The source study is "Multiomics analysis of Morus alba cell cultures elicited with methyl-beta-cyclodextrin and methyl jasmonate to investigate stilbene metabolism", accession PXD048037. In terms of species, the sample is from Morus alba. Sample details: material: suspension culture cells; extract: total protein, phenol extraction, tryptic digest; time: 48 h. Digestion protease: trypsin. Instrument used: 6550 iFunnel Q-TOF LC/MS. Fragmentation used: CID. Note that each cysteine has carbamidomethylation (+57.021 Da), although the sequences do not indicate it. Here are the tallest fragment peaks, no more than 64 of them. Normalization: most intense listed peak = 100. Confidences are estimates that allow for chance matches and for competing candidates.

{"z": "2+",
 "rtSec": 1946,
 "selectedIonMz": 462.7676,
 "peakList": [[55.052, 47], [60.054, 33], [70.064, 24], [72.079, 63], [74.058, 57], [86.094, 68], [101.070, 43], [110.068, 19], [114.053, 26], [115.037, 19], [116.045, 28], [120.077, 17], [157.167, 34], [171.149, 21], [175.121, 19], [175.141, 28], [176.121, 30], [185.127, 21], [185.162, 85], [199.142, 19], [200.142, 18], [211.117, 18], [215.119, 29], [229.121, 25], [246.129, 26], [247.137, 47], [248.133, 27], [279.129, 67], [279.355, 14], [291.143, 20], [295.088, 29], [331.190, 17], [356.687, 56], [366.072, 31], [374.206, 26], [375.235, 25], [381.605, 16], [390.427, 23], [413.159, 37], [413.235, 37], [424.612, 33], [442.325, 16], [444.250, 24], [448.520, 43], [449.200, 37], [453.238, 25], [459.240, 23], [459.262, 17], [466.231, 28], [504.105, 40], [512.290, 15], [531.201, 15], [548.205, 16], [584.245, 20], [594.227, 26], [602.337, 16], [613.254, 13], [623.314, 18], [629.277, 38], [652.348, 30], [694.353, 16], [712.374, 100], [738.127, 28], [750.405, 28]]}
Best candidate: VIAEHTVR
Certainty: moderate
Could also be: none close
Observed mass: 923.521 Da
Peak assignments: imm. V at 72.08, imm. T at 74.06, imm. L/I at 86.09, imm. H at 110.07, y1 at 175.12, a2 at 185.16, y4-NH3^2+ at 248.13, y6^2+ at 356.69, y3 at 375.24, b4 at 413.24, y4 at 512.29, y5-H2O at 623.31, y6-H2O at 694.35, y6 at 712.37, b7 at 750.41